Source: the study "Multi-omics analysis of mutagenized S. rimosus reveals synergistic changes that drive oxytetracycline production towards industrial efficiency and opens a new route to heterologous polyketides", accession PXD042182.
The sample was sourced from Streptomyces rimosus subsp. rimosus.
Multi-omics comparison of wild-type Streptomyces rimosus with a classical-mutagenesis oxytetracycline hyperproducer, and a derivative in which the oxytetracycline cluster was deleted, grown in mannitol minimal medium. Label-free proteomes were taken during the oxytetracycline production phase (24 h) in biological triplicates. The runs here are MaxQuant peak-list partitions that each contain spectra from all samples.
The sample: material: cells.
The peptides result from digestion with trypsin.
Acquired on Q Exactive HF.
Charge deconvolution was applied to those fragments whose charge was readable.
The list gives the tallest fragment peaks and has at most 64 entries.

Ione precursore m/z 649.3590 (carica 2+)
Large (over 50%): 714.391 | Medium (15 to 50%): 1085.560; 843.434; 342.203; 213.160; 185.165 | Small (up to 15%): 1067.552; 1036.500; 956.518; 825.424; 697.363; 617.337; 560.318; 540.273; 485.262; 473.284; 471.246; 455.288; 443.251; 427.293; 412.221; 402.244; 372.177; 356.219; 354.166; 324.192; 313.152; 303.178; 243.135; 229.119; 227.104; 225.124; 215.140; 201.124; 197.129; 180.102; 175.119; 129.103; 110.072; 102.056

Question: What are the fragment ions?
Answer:
y1 175.119
y2 303.178
y3 402.244
y4 473.284
y5 560.318
y6 617.337
y7 714.391
y8 843.434
y9 956.518
y10 1085.560
b2 213.160
b3 342.203
b4 455.288
y7-NH3 697.363
y10-H2O 1067.552
b3-H2O 324.192
a2 185.165
a4 427.293
int(VE-CO) 201.124
int(EL-CO) 215.140
int(EL-H2O) 225.124
int(EP) 227.104
int(VE) 229.119
int(EL) 243.135
int(PGSA) 313.152
int(ELE-H2O) 354.166
int(ELE) 372.177
int(PGSAV) 412.221
int(VELE) 471.246
immonium E 102.056

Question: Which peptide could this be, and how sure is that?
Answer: IVELEPGSAVQR, probability 99%